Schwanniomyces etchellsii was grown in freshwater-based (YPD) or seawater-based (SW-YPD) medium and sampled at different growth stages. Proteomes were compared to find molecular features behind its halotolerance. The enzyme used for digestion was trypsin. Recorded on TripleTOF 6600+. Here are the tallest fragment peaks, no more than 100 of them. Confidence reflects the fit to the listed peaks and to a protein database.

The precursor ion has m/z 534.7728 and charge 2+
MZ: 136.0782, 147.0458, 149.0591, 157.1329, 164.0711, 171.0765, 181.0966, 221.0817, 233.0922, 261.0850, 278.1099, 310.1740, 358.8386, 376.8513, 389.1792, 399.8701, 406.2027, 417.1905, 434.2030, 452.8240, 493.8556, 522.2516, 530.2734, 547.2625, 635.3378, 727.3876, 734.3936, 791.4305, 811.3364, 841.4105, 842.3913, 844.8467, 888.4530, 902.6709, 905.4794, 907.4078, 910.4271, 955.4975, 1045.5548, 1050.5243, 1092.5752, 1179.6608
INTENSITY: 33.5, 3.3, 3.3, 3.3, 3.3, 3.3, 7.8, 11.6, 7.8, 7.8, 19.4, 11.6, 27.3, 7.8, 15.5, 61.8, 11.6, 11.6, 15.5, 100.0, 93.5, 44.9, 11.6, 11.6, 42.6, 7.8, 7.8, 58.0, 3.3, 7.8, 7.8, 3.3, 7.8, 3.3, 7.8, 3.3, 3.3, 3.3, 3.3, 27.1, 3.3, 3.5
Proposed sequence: YNGVIPDYK [very high]
Formula: C50H73N11O15 | Calculated monoisotopic mass: 1067.5288 Da | Mass error: +2.1 ppm | Cleavages seen: 5 of 8 | Precursor neutral mass: 1067.531 Da
Matched peaks: 791.43 [y7], 522.25 [y4], 635.34 [y5], 136.08 [Imm-Y], 278.11 [b2], 434.20 [b4], 310.17 [y2], 261.09 [b2-NH3], 888.45 [y8-NH3], 905.48 [y8]